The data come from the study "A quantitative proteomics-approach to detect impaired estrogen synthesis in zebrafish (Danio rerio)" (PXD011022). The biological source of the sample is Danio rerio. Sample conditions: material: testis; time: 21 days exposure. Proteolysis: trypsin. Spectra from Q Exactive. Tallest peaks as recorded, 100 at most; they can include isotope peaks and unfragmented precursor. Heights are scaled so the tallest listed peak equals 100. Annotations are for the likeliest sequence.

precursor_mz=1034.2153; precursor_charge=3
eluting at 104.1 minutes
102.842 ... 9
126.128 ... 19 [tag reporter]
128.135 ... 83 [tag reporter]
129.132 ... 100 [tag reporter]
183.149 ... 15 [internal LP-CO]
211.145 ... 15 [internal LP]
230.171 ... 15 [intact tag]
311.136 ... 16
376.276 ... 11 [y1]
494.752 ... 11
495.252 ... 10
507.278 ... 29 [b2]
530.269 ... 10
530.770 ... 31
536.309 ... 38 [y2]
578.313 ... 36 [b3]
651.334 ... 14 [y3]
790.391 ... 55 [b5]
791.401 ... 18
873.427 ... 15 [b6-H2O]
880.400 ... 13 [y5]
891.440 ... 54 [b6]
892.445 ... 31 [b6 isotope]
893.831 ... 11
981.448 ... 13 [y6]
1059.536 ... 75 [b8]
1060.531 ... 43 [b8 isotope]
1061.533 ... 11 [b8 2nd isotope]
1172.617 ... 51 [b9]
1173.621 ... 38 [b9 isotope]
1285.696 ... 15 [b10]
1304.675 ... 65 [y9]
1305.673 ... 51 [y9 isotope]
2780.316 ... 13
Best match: [TMT6plex]-YNAPDTPALLQQAALPLLTNDDC[Carbamidomethyl]K[TMT6plex] (99%)
Modified residues: a TMT 6/10/11-plex tag on the N-terminus, carbamidomethylation on C23 and a TMT 6/10/11-plex tag on K24; Chemical formula: C131[13C]8H224N32[15N]2O43S; Monoisotopic mass: 3099.6316 Da; From protein: chymotrypsin (ctrb.1, Q7SX97); Protein positions: 164-187; Protein's organism: Danio rerio; Observed mass: 3099.624 Da; Order not fixed by the main ion series: Y1-N2, P4-D5, P7-A8, Q11-L15, P16-L18, N20-D21